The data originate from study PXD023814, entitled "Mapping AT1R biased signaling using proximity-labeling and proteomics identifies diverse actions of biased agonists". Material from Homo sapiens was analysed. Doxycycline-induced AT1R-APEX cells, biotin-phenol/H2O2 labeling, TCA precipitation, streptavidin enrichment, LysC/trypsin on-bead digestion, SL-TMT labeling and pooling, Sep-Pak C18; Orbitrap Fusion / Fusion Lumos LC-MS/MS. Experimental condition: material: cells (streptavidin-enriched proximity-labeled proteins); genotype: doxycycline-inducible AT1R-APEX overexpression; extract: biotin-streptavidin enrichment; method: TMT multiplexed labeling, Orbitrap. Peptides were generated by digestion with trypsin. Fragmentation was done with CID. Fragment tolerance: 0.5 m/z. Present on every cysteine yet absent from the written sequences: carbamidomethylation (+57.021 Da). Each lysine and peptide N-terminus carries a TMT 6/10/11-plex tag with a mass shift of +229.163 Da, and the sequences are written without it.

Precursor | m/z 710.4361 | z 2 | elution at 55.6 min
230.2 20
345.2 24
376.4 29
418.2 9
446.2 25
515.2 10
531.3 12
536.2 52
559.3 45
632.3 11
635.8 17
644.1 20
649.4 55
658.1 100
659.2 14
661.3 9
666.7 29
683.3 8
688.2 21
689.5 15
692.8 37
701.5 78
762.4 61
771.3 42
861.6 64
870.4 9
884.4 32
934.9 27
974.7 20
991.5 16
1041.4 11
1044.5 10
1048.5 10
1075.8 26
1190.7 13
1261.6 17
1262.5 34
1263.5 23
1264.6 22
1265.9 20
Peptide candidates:
1. DTIVLLCK 0.99
Elemental formula: C58[13C]8H116N12[15N]2O17S
Calculated mass: 1418.8573 Da
Precursor mass error: +0.3 ppm
Explained intensity: 54%
Bond coverage: 7 of 7
Protein: Programmed cell death 6-interacting protein (PDCD6IP, Q8WUM4)
Assigned peaks:
b1 345.2
y1 376.4
a2 418.2
b2 446.2
a3 531.3
y2 536.2
b3 559.3
y3-NH3 632.3
y3 649.4
parent-H2O^2+ 701.5
y4 762.4
b5 771.3
y5 861.6
b6 884.4
y6 974.7
b7 1044.5
y7 1075.8